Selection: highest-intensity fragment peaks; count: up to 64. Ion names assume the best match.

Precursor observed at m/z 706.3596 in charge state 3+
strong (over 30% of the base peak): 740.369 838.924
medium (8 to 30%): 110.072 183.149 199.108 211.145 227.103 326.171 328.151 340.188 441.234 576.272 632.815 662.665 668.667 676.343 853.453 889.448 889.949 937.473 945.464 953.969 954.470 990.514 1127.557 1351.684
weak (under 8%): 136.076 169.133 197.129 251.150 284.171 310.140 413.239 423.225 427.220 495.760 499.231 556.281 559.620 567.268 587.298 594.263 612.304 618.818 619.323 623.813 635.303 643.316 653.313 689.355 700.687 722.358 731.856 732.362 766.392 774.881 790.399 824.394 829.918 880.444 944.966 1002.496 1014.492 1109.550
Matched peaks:
- 284.17: y2
- 556.28: y5
- 643.32: y6
- 740.37: y7
- 853.45: y8
- 990.51: y9
- 495.76: y9(2+)
- 1351.68: y12
- 676.34: y12(2+)
- 790.40: y14(2+)
- 838.92: y15(2+)
- 889.45: y16(2+)
- 953.97: y17(2+)
- 1002.50: y18(2+)
- 668.67: y18(3+)
- 211.15: b2
- 340.19: b3
- 441.23: b4
- 766.39: b7
- 1127.56: b10
- 632.82: b11(2+)
- 689.36: b12(2+)
- 722.36: y7-H2O
- 731.86: y13-H2O(2+)
- 829.92: y15-H2O(2+)
- 944.97: y17-H2O(2+)
- 945.46: y17-NH3(2+)
- 423.23: b4-H2O
- 1109.55: b10-H2O
- 623.81: b11-H2O(2+)
- 183.15: a2
- 413.24: a4
- 700.69: precursor-NH3(3+)
- 169.13: internal PV-CO
- 197.13: internal PV
- 199.11: internal TP
- 227.10: internal PE
- 251.15: internal HL
- 310.14: internal PET-H2O
- 326.17: internal PVE
- 328.15: internal PET
- 427.22: internal ETPV
- 499.23: internal PTYH
- 594.26: internal PSSQGH
- 653.31: internal PETPVE
- 110.07: Imm-H
- 136.08: Imm-Y
- 732.36: y13-H2O(2+)+i
- 889.95: y16(2+)+i
- 954.47: y17(2+)+i
Rank 1: LPETPVEPTYHLPSSQGHK (99%)
Calculated monoisotopic mass: 2116.0589 Da
Precursor error: -0.9 ppm
Matched intensity: 90%
Cleavages seen: 12 of 18
Source protein: Uncharacterized protein C8orf58 (C8orf58, Q8NAV2)
Location: 275-293
Protein's organism: Homo sapiens
Precursor neutral mass: 2116.057 Da

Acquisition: Sample origin: Homo sapiens. Enzyme used for proteolysis: trypsin. Fragmented by HCD.